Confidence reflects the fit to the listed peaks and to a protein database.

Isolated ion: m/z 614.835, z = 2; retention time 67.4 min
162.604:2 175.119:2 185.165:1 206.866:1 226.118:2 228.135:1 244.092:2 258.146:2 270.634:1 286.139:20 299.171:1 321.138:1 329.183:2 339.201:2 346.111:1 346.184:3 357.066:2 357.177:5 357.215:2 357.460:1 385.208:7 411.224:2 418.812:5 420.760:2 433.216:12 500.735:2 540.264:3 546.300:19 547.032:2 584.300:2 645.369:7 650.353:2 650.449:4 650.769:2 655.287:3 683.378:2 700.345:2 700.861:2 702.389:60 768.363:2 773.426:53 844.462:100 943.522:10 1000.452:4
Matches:
1) GDLVAAGVLSGNR (99%)
Modifications: none
Chemical formula: C51H89N17O18
Theoretical neutral mass: 1227.6571 Da
Matched intensity: 81%
Bond coverage: 9 of 12
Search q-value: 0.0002
Source protein: Cytoplasmic aconitate hydratase (aco1, A0A6P6KIP2)
Protein positions: 524-536
Neutral mass: 1227.655 Da
Assigned peaks:
- y1, 175.119
- int. AGV, 228.135
- a3, 258.146
- b3, 286.139
- int. VAAG, 299.171
- y3, 346.184
- a4, 357.215
- b4, 385.208
- y4, 433.216
- y5, 546.300
- b7, 584.300
- y6, 645.369
- b8, 683.378
- y7, 702.389
- y8, 773.426
- y9, 844.462

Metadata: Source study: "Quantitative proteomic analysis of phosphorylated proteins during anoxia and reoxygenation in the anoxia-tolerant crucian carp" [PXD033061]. Organism(s): Carassius carassius. Sample details: material: brain; extract: phosphopeptides (TiO2 enrichment). The proteins were cleaved with trypsin. Note that the instrument was Q Exactive.